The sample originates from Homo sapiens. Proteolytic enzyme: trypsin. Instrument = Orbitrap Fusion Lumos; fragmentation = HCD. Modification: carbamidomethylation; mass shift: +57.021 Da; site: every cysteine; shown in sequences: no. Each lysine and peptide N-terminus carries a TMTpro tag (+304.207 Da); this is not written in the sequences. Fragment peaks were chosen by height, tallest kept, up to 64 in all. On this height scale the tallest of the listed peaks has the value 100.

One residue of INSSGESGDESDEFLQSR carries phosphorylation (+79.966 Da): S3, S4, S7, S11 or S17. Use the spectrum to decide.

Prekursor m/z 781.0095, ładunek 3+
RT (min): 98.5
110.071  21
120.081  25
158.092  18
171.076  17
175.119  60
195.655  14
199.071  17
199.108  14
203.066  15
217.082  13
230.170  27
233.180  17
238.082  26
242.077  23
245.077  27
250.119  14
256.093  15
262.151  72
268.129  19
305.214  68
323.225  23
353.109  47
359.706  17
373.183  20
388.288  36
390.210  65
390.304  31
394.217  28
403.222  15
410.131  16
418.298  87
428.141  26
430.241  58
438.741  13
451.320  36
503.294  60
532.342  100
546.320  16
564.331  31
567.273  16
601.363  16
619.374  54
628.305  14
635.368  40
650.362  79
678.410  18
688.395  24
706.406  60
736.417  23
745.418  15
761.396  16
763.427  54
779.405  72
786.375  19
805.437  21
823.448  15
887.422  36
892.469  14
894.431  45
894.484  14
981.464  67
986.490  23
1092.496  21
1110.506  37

Evidence: b4 at 706.406, b5 at 763.427 and b6 at 892.469. Fits S7. Does not fit S4. Looking at b3 at 619.374, b4 at 706.406 and b5 at 763.427, the match is with S7, not with S3. A modification at S7 accounts for y8 at 981.464 and y9 at 1110.506, whereas one at S11 does not. The modification is assigned to S7: INSSGES(+79.97)GDESDEFLQSR.

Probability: 99%
Ion assignments:
ion	m/z
b2	532.342
b1	418.298
y5	650.362
y6	779.405
y2	262.151
tag ion	305.214
y8	981.464
y3	390.210
y4	503.294
y1	175.119
b4	706.406
b5	763.427
b3	619.374
y7	894.431
y9	1110.506
a1	390.304
DE internal	245.077
imm(F)	120.081
b4-H2O	688.395
y9-H2O	1092.496
y3-NH3	373.183
a4	678.410
y1-NH3	158.092
ES-H2O internal	199.071
y6-H2O	761.396
b3-H2O	601.363
SD internal	203.066
b5-H2O	745.418
b6	892.469
ES internal	217.082